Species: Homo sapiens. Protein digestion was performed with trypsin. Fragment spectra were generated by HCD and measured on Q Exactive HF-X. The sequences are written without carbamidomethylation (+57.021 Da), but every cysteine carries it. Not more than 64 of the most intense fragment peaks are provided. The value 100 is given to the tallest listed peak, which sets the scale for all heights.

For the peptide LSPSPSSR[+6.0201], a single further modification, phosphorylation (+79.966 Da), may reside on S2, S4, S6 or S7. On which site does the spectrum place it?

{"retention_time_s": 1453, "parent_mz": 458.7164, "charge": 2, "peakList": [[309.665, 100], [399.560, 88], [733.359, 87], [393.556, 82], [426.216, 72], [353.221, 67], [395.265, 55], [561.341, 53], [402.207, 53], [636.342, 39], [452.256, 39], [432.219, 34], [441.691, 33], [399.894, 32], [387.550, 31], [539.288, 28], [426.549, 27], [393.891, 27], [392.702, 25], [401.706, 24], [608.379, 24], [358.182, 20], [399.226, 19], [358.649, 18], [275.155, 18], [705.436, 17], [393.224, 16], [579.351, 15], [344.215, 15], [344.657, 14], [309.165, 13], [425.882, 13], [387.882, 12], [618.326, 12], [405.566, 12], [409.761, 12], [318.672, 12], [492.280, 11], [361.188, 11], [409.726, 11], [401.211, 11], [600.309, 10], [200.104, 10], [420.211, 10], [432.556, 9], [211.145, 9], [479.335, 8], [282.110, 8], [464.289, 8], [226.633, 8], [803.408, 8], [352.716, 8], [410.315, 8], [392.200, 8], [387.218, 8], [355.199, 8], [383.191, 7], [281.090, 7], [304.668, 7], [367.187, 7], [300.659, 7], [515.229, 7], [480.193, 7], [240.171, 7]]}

Supporting ion data: y6(2+) at 318.672, y5 at 539.288 and y6 at 636.342. Fit: S2, not S4. When tested against y4 at 452.256, y5 at 539.288 and y6 at 636.342, the placement at S2 holds and the placement at S6 does not. For y4 at 452.256, y5 at 539.288 and y6 at 636.342, S2 gives a match and placement on S7 gives none. site: S2 | peptide: LS[+79.9663]PSPSSR[+6.0201].

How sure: almost certain
What each peak is: 226.633 -> y4(2+); 281.090 -> b2; 309.665 -> y6-H2O(2+); 318.672 -> y6(2+); 355.199 -> y3; 409.726 -> prec-H3PO4(2+); 452.256 -> y4; 539.288 -> y5; 618.326 -> y6-H2O; 636.342 -> y6